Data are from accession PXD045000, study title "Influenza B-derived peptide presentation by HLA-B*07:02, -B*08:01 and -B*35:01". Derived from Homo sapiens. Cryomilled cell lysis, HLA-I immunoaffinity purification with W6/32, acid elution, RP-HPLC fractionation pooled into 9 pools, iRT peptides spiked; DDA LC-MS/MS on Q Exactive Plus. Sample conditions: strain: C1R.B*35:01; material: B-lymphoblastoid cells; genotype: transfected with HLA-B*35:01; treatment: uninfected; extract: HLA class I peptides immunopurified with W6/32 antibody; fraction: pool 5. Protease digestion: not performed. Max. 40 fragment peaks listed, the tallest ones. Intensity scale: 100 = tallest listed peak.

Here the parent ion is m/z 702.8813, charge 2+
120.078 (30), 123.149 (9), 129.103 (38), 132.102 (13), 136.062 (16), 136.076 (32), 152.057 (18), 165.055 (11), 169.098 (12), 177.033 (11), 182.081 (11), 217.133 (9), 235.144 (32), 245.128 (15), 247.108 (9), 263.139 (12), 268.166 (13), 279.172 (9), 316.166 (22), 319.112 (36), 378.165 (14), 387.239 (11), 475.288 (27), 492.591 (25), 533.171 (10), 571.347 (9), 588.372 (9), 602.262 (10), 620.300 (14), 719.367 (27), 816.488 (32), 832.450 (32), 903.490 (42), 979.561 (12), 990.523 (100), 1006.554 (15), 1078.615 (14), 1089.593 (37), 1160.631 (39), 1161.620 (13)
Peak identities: 169.098 [PA internal] | 217.133 [a2] | 245.128 [b2] | 268.166 [PAV internal] | 316.166 [b3] | 620.300 [y6] | 719.367 [y7] | 832.450 [y8] | 903.490 [y9] | 990.523 [y10] | 1089.593 [y11] | 1160.631 [y12]
Ranking:
* FPAVSALVSRTADA (99%)
Calculated monoisotopic mass: 1403.7409 Da | Precursor error: +5.1 ppm | Bond coverage: 7 of 13 | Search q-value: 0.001 | Protein match: Hippocampus abundant transcript 1 protein (MFSD14A, Q96MC6) | Protein positions: 351-364 | Measured neutral mass: 1403.748 Da | Residues whose order the peaks leave open: F1-P2, S9-A14